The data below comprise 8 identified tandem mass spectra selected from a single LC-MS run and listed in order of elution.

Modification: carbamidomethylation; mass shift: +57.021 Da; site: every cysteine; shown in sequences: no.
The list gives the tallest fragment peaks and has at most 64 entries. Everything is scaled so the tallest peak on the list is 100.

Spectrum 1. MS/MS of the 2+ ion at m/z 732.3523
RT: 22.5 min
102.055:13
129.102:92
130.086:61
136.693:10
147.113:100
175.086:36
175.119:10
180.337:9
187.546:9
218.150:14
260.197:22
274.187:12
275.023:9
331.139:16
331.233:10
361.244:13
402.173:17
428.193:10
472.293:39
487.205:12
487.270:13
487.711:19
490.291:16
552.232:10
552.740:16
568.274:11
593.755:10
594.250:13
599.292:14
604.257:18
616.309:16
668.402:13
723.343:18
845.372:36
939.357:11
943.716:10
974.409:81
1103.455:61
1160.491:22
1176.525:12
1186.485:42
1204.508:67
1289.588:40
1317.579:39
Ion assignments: 147.113 -> y1, 260.197 -> y2, 361.244 -> y3, 490.291 -> y4, 616.309 -> b6, 845.372 -> b8, 974.409 -> b9, 487.711 -> b9^2, 1103.455 -> b10, 552.232 -> b10^2, 1204.508 -> b11, 1317.579 -> b12, 129.102 -> y1-H2O, 130.086 -> y1-NH3, 1186.485 -> b11-H2O, 593.755 -> b11-H2O^2, 594.250 -> b11-NH3^2, 1289.588 -> a12, 723.343 -> precursor-H2O^2, 102.055 -> imm(E)
Peptide call: TSGRVDDNEETIK
Confidence: 99%
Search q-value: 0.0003
Protein match: adenylate kinase (MEDL_5141, A0A8S3Q6C8)
Neutral mass: 1462.690 Da

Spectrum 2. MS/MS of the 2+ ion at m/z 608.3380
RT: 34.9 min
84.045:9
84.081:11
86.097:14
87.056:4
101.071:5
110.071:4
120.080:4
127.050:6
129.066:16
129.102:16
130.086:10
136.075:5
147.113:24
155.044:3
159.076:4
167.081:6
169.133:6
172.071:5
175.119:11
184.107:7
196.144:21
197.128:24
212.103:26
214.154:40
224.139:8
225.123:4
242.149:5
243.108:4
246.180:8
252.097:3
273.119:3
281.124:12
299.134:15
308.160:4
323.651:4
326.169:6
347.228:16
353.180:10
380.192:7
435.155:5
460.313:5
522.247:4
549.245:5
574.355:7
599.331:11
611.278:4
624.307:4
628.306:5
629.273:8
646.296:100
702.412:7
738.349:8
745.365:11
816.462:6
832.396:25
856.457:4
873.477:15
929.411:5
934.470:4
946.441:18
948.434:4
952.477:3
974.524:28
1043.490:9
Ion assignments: 147.113 -> y1, 246.180 -> y2, 347.228 -> y3, 460.313 -> y4, 574.355 -> y5, 702.412 -> y6, 816.462 -> y7, 873.477 -> y8, 974.524 -> y9, 242.149 -> b2, 129.102 -> y1-H2O, 130.086 -> y1-NH3, 856.457 -> y8-NH3, 224.139 -> b2-H2O, 225.123 -> b2-NH3, 326.169 -> b3-NH3, 624.307 -> b6-H2O, 738.349 -> b7-H2O, 952.477 -> b9-H2O, 101.071 -> a1, 214.154 -> a2, 599.331 -> precursor-H2O^2, 273.119 -> internal-TGN, 84.045 -> imm(Q-NH3), 84.081 -> imm(K-NH3), 86.097 -> imm(L/I), 87.056 -> imm(N)
Peptide call: QITGNQNITVK
Confidence: 99%
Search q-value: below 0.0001
Protein match: RDH12 (MEDL_23964, A0A8S3RU06)
Residues: 98-108
Neutral mass: 1214.661 Da

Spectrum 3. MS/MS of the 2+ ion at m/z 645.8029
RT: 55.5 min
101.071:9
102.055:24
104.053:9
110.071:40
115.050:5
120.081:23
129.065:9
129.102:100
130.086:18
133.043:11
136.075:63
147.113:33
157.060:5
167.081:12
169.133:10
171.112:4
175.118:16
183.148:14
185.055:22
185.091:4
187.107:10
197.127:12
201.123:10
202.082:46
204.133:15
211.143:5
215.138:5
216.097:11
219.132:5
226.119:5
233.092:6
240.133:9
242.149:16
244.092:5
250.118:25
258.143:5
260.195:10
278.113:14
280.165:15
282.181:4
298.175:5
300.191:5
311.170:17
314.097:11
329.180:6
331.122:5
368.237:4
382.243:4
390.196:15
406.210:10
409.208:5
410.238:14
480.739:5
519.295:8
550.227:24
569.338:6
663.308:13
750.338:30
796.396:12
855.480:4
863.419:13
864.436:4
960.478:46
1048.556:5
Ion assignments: 147.113 -> y1, 204.133 -> y2, 390.196 -> y4, 550.227 -> y5, 663.308 -> y6, 750.338 -> y7, 863.419 -> y8, 960.478 -> y9, 480.739 -> y9^2, 202.082 -> b2, 331.122 -> b3, 129.102 -> y1-H2O, 130.086 -> y1-NH3, 187.107 -> y2-NH3, 185.055 -> b2-NH3, 314.097 -> b3-NH3, 244.092 -> internal-GEG, 280.165 -> internal-PLS-H2O, 298.175 -> internal-PLS, 102.055 -> imm(E), 133.043 -> imm(C(cam))
Peptide call: SNEPLSLCGEGK
Confidence: 99%
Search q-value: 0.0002
Protein match: Hepatocyte growth factor receptor (MEDL_1022, A0A8S3PRS7)
Residues: 1008-1019
Neutral mass: 1289.591 Da

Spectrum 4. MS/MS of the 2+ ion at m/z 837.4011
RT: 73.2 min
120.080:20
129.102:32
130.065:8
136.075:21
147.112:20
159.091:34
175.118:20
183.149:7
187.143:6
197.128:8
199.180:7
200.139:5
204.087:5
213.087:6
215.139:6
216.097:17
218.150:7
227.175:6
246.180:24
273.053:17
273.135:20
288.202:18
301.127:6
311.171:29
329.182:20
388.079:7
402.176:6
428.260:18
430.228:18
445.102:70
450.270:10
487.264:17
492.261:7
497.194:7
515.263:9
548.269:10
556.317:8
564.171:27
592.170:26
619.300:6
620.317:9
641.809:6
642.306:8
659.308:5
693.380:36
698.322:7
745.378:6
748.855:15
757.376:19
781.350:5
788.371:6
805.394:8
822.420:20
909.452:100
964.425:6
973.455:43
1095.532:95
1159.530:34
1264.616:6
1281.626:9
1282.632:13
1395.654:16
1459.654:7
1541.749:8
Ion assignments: 175.118 -> y1, 288.202 -> y2, 492.261 -> y4, 620.317 -> y5, 757.376 -> y6, 973.455 -> y8, 1159.530 -> y9, 1459.654 -> y11, 215.139 -> b2, 329.182 -> b3, 515.263 -> b4, 788.371 -> b6, 428.260 -> y4-CH4SO, 556.317 -> y5-CH4SO, 693.380 -> y6-CH4SO, 822.420 -> y7-CH4SO, 909.452 -> y8-CH4SO, 1095.532 -> y9-CH4SO, 1395.654 -> y11-CH4SO, 197.128 -> b2-H2O, 311.171 -> b3-H2O, 187.143 -> a2, 487.264 -> a4, 805.394 -> precursor-CH4SO^2, 402.176 -> internal-TNW, 159.091 -> imm(W)
Peptide call: ITNWWSEHQGM[Oxidation]LR
Confidence: 90%
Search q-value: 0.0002
Protein match: RDX (MEDL_36806, A0A8S3T3C9)
Residues: 172-184
Neutral mass: 1672.788 Da

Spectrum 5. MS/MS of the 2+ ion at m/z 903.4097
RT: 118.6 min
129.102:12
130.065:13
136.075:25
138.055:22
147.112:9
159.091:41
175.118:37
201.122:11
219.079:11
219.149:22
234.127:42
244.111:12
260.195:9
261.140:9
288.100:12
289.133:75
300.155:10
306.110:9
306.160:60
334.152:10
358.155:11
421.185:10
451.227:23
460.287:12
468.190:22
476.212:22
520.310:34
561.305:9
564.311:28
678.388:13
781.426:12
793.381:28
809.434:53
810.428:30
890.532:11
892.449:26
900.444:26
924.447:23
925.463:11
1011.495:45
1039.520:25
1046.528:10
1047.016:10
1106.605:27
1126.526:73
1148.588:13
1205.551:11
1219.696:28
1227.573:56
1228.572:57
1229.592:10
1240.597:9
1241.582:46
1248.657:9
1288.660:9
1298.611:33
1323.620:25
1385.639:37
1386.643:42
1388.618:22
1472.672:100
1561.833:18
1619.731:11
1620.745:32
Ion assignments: 175.118 -> y1, 460.287 -> y4, 678.388 -> y6, 809.434 -> y7, 924.447 -> y8, 1011.495 -> y9, 1126.526 -> y10, 1227.573 -> y11, 1298.611 -> y12, 1385.639 -> y13, 1472.672 -> y14, 1619.731 -> y15, 334.152 -> b2, 421.185 -> b3, 306.160 -> a2, 159.091 -> imm(W), 1228.572 -> y11 isotope, 1386.643 -> y13 isotope
Peptide call: WFSSATDSDMAFTLAR
Confidence: 99%
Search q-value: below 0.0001
Protein match: Acyl-CoA dehydrogenase family member 11 (MEDL_67430, A0A8S3VH60)
Residues: 57-72
Neutral mass: 1804.805 Da

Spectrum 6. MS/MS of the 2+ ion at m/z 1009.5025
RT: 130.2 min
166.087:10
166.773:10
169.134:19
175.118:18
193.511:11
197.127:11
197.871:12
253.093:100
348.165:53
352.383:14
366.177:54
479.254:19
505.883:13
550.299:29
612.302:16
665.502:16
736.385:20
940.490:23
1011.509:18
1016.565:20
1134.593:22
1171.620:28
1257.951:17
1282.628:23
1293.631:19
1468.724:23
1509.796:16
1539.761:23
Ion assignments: 612.302 -> y5, 940.490 -> y8, 1282.628 -> y11, 1468.724 -> y12, 1539.761 -> y13, 253.093 -> b2, 366.177 -> b3, 479.254 -> b4, 550.299 -> b5, 736.385 -> b6, 348.165 -> b3-H2O
Peptide call: HDILAWLNDSIQTNYSK
Confidence: 90%
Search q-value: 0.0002
Neutral mass: 2016.990 Da

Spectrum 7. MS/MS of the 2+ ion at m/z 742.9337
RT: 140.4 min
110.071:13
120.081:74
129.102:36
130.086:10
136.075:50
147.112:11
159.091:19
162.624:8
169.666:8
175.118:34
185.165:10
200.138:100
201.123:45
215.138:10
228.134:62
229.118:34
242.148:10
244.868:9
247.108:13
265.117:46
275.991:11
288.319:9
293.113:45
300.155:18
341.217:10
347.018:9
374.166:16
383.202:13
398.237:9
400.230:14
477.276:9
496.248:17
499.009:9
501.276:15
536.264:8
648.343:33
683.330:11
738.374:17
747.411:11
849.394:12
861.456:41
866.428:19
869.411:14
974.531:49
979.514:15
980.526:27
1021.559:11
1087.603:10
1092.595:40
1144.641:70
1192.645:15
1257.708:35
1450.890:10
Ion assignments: 175.118 -> y1, 400.230 -> y3, 501.276 -> y4, 648.343 -> y5, 747.411 -> y6, 861.456 -> y7, 974.531 -> y8, 1144.641 -> y10, 228.134 -> b2, 341.217 -> b3, 398.237 -> b4, 383.202 -> y3-NH3, 200.138 -> a2, 120.081 -> imm(F)
Peptide call: NIIGLLNVFTPQR
Confidence: 99%
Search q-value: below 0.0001
Neutral mass: 1483.853 Da
Probably co-isolated: EYVLLQLEASYR (2+), giving 293.113 -> b2, 496.248 -> y4, 738.374 -> y6, 866.428 -> y7, 979.514 -> y8, 1092.595 -> y9

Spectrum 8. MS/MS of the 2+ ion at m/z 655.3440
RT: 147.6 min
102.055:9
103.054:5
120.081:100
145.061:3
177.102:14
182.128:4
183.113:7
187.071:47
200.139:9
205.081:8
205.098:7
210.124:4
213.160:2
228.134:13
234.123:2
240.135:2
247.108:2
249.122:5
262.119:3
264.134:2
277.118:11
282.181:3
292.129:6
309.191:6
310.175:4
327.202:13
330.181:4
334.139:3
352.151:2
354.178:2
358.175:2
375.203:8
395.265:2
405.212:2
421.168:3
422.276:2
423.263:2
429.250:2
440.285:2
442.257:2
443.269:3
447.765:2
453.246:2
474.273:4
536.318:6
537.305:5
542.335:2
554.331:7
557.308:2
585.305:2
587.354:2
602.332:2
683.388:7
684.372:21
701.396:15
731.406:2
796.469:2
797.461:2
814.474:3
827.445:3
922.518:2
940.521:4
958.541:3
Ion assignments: 205.081 -> y2, 352.151 -> y3, 228.134 -> b2, 327.202 -> b3, 440.285 -> b4, 554.331 -> b5, 701.396 -> b6, 814.474 -> b7, 958.541 -> b9, 187.071 -> y2-H2O, 334.139 -> y3-H2O, 210.124 -> b2-H2O, 309.191 -> b3-H2O, 310.175 -> b3-NH3, 422.276 -> b4-H2O, 423.263 -> b4-NH3, 536.318 -> b5-H2O, 537.305 -> b5-NH3, 683.388 -> b6-H2O, 684.372 -> b6-NH3, 796.469 -> b7-H2O, 797.461 -> b7-NH3, 940.521 -> b9-H2O, 200.139 -> a2, 145.061 -> internal-SG, 177.102 -> internal-GF-CO, 205.098 -> internal-GF, 213.160 -> internal-VL, 234.123 -> internal-NF-CO, 249.122 -> internal-FE-CO, 262.119 -> internal-NF, 277.118 -> internal-FE, 292.129 -> internal-SGF, 375.203 -> internal-LNF, 405.212 -> internal-FLSG, 421.168 -> internal-SGFE, 474.273 -> internal-VLNF, 102.055 -> imm(E), 120.081 -> imm(F)
Peptide call: QVVLNFLSGFEG
Confidence: 99%
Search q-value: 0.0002
Neutral mass: 1308.673 Da

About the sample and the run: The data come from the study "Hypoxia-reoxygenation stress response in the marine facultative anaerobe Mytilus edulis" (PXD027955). The material is from Mytilus edulis. Digestive gland mitochondria; Pro-Q Diamond phosphoprotein enrichment; short SDS-PAGE, in-gel reduction, alkylation, trypsin digestion, StageTip cleanup; nano-LC reversed phase ESI-MS/MS on Q Exactive Plus, label-free. Proteolytic enzyme: trypsin.